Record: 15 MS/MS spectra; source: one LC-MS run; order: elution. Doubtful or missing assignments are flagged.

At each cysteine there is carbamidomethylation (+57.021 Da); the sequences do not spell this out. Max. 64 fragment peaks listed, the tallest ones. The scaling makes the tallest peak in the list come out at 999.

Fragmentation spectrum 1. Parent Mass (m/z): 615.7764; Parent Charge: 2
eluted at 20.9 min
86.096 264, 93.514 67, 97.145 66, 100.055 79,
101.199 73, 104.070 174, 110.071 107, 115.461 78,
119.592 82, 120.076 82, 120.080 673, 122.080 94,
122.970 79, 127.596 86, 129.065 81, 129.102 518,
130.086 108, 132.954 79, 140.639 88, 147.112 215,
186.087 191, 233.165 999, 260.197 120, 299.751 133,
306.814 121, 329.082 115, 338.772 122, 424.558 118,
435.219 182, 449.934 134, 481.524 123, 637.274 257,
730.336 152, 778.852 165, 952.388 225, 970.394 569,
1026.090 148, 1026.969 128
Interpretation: none found
Measured neutral mass: 1229.538 Da

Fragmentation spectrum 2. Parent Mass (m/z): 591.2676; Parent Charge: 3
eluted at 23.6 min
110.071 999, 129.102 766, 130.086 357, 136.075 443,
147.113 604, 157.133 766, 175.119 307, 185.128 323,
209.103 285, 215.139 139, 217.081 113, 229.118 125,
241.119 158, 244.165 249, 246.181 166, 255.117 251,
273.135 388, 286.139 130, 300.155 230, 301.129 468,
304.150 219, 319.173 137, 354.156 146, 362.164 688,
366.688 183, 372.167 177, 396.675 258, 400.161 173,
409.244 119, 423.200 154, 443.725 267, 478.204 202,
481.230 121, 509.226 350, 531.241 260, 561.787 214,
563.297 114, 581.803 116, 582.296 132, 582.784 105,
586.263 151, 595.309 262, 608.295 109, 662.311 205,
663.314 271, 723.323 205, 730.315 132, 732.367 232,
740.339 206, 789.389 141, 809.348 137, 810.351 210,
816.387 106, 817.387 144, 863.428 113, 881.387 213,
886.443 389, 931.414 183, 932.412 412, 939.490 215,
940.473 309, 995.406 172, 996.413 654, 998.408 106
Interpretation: unknown
Measured neutral mass: 1770.781 Da
Several fragments fit a peptide of similar m/z: AIDAM[Oxidation]DEVGSR, 2+, precursor 590.27. Ions: 175.12 = y1, 185.13 = b2, 300.16 = b3, 319.17 = y3, 662.31 = y6, 809.35 = y7, 995.41 = y9

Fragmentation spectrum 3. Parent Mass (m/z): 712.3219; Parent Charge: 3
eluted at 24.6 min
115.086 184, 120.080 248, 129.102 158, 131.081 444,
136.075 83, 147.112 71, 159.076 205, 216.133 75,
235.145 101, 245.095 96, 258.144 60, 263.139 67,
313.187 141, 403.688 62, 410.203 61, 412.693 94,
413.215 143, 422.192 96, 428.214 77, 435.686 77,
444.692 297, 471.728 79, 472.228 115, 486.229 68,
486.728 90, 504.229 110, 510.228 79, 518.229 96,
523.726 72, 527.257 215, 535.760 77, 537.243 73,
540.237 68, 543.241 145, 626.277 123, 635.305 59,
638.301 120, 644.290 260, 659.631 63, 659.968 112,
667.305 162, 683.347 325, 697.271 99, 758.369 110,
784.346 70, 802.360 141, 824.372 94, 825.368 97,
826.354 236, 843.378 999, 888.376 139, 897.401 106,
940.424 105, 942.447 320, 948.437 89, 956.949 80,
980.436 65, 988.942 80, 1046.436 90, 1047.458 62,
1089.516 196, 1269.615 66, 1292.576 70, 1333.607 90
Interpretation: not identified
Measured neutral mass: 2133.944 Da

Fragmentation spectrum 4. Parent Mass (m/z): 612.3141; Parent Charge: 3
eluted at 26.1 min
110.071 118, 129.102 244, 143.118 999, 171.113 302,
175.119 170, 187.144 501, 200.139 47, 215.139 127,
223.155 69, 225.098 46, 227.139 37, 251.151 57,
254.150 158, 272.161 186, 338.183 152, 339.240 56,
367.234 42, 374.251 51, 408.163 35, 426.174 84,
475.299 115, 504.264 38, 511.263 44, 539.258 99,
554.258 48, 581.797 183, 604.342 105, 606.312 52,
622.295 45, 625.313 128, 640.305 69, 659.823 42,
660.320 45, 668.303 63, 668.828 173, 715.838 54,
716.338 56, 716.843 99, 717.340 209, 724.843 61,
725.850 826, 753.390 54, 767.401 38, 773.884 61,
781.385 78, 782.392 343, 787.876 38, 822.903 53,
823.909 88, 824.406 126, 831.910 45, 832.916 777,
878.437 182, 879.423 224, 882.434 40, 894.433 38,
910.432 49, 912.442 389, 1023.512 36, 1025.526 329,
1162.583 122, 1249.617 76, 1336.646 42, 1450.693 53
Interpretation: no confident match
Measured neutral mass: 1833.920 Da

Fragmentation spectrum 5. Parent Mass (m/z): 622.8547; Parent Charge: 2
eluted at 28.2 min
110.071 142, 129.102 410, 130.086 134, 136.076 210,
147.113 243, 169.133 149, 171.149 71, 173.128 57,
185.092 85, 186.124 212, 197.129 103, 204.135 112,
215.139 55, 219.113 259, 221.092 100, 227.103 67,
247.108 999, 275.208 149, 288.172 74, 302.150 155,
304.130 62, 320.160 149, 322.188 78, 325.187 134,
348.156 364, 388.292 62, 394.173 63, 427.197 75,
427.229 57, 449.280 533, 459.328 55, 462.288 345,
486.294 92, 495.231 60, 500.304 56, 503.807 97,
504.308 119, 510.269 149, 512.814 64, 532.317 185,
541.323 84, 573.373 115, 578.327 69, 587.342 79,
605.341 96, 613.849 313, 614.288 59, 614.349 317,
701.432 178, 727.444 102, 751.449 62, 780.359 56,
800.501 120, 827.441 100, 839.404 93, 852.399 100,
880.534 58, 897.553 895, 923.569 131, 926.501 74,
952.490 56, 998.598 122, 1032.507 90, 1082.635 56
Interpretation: not identified
Measured neutral mass: 1243.695 Da

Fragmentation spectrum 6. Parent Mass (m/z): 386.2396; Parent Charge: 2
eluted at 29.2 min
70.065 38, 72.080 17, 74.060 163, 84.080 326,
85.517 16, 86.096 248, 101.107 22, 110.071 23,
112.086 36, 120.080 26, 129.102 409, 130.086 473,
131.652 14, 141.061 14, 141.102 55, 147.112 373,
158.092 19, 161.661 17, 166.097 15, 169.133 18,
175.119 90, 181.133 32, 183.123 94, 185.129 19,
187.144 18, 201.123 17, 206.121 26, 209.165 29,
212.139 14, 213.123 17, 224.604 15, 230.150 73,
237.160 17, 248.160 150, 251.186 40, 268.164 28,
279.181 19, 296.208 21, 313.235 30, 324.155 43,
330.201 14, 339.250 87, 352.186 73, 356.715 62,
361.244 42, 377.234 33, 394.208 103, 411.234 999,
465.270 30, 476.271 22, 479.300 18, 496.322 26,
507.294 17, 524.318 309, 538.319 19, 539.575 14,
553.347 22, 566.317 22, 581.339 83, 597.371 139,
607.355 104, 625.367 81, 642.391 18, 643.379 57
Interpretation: unknown
Measured neutral mass: 770.465 Da

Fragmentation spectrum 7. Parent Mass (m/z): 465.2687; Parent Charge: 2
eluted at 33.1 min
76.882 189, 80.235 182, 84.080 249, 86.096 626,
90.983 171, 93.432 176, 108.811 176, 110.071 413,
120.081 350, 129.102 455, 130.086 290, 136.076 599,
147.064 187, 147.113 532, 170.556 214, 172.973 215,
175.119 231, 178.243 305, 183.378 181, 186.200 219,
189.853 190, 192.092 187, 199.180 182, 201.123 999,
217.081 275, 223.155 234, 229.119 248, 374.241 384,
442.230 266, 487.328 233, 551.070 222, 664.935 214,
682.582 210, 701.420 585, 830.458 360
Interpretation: VEDVLNIK (good, 85%) or another sequence or form (speculative, 15%)
PTMs: none; Calculated monoisotopic mass: 928.5229 Da; Precursor mass error: -0.1 ppm; Matched intensity: 49%; Measured neutral mass: 928.523 Da
Ion assignments: 84.08 = imm K-NH3, 86.10 = imm L/I, 129.10 = y1-H2O, 130.09 = y1-NH3, 147.11 = y1, 201.12 = a2, 229.12 = b2, 374.24 = y3, 442.23 = internal DVLN, 487.33 = y4, 701.42 = y6, 830.46 = y7

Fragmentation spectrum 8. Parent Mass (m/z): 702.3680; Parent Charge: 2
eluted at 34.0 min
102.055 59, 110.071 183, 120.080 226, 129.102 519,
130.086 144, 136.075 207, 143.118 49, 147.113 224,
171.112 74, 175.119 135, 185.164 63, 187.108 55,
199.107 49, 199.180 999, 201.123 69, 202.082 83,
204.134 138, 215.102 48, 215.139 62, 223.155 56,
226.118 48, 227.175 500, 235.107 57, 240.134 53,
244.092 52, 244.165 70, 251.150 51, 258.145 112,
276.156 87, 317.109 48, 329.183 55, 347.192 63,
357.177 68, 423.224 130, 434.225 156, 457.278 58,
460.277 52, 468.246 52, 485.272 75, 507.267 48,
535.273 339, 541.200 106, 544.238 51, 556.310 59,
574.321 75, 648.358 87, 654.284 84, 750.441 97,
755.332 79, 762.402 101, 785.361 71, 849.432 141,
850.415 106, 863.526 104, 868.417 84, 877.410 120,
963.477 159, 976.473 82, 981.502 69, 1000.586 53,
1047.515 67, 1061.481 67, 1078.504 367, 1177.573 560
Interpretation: unidentified
Measured neutral mass: 1402.721 Da
Several fragments fit a peptide of similar m/z: NSDSHITIIFEK, 2+, precursor 702.36. Ions: 147.11 = y1, 202.08 = b2, 276.16 = y2, 317.11 = b3, 423.22 = y3, 541.20 = b5, 654.28 = b6, 750.44 = y6, 755.33 = b7, 863.53 = y7, 868.42 = b8, 981.50 = b9, 1000.59 = y8

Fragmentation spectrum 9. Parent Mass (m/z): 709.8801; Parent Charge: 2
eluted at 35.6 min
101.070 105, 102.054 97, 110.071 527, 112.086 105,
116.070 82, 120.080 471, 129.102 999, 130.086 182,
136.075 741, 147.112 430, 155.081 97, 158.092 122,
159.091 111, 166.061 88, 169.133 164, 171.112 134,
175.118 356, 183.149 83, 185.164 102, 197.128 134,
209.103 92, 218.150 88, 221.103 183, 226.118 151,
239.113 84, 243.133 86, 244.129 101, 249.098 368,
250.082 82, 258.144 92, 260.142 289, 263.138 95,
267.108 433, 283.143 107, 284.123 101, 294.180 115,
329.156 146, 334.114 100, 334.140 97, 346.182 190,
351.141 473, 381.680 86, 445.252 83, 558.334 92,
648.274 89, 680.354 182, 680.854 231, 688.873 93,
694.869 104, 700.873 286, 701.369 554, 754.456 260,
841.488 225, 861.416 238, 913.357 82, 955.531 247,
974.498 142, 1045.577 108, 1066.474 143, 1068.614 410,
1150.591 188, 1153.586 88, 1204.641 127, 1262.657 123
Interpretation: unknown
Measured neutral mass: 1417.746 Da

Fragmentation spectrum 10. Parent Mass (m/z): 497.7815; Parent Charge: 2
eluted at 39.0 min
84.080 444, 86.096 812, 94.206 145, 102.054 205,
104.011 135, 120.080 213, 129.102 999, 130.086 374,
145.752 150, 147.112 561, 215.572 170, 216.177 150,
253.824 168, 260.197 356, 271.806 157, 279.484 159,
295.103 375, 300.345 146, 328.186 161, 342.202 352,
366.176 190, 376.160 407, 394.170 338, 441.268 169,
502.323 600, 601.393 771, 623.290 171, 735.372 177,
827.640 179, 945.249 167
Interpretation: unknown
Measured neutral mass: 993.548 Da

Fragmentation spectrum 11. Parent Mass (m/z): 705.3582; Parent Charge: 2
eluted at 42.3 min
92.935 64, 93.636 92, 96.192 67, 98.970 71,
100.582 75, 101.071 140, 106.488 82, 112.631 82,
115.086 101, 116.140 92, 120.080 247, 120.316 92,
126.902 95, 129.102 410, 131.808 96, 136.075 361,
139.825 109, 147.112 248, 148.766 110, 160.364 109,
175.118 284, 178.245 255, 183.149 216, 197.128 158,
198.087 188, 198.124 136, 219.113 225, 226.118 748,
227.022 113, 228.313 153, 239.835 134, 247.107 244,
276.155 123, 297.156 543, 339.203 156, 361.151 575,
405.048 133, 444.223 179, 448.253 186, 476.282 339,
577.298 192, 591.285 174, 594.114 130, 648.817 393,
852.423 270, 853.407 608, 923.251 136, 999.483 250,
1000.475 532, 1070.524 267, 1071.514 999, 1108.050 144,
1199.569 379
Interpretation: no peptide assigned
Measured neutral mass: 1408.702 Da
Several fragments fit a peptide of similar m/z: LPQAFFQEVSSR, 2+, precursor 704.86. Ions: 175.12 = y1, 339.20 = b3, 448.25 = y4, 577.30 = y5, 852.42 = y7, 999.48 = y8, 1070.52 = y9

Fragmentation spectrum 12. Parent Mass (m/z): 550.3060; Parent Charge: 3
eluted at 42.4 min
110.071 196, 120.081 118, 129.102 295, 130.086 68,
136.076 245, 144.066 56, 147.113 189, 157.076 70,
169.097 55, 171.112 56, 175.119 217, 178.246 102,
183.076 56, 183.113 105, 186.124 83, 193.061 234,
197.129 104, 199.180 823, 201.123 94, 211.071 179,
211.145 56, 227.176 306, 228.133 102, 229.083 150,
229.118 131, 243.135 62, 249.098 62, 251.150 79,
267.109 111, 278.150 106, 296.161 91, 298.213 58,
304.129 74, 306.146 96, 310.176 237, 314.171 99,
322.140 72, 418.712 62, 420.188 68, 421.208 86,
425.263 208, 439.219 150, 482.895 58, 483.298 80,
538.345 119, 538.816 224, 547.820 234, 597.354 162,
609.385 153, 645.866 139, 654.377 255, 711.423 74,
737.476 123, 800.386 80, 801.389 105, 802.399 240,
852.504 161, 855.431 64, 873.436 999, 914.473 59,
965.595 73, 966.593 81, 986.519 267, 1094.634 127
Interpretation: unidentified
Measured neutral mass: 1647.896 Da

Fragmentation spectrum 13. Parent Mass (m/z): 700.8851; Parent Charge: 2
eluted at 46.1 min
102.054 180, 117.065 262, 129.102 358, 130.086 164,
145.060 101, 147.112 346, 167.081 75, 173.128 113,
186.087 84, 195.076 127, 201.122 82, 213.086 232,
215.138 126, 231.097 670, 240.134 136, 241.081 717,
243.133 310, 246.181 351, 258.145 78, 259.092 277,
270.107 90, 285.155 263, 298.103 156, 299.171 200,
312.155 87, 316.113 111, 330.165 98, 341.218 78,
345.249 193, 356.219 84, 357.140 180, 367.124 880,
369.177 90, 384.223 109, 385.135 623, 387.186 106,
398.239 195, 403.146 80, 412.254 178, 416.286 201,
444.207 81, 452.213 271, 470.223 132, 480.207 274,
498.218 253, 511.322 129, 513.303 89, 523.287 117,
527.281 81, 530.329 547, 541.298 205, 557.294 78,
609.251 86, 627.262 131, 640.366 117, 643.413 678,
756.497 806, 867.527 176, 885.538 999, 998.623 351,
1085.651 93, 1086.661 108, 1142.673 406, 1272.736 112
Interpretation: no confident match
Measured neutral mass: 1399.756 Da

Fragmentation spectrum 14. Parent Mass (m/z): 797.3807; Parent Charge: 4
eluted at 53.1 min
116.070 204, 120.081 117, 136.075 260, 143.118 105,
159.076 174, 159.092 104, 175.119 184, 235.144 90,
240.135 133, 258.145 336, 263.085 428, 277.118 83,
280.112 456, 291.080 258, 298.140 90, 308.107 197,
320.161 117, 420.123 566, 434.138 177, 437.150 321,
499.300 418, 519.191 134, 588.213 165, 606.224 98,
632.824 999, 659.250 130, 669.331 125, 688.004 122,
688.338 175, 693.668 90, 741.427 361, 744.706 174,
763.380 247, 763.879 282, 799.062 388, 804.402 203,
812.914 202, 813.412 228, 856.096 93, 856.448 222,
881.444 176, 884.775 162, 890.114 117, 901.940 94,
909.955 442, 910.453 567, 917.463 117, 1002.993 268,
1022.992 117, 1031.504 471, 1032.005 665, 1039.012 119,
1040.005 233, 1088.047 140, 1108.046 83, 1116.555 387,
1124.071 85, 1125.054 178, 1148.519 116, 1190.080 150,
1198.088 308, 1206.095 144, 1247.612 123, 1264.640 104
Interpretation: CFEVSAVYGLGWGHVFNHRDNLEPINR (tentative, 60%) or another sequence or form (tentative, 40%)
Measured neutral mass: 3185.494 Da
Ion assignments: 120.08 = imm F, 136.08 = imm Y, 159.09 = imm W, 175.12 = y1, 280.11 = a2, 308.11 = b2, 437.15 = b3, 499.30 = y4, 741.43 = y6, 917.46 = y24^3+

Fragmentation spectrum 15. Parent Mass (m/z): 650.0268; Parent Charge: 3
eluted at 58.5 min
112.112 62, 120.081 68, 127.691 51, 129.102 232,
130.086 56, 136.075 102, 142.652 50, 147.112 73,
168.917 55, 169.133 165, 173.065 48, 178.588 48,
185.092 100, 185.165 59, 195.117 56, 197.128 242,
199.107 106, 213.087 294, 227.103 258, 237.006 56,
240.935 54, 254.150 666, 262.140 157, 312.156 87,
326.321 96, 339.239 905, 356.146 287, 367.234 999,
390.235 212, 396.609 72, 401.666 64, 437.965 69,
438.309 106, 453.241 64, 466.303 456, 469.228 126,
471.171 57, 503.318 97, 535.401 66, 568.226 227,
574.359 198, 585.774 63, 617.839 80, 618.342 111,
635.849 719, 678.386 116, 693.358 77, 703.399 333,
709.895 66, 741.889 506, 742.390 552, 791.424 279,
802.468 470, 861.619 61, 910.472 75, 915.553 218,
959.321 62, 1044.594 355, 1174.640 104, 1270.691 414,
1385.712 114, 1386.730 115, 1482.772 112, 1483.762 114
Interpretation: unidentified
Measured neutral mass: 1947.059 Da

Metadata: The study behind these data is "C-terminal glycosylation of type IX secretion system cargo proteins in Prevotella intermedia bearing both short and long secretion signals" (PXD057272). The biological material was derived from Prevotella intermedia ATCC 25611 = DSM 20706. Conditions of this sample: strain: ATCC 25611; medium: brain-heart infusion and tryptic soy broth with hemin, vitamin K and cysteine; time: 24 h growth. Cleaved with trypsin. Acquisition was done on Orbitrap Fusion Lumos.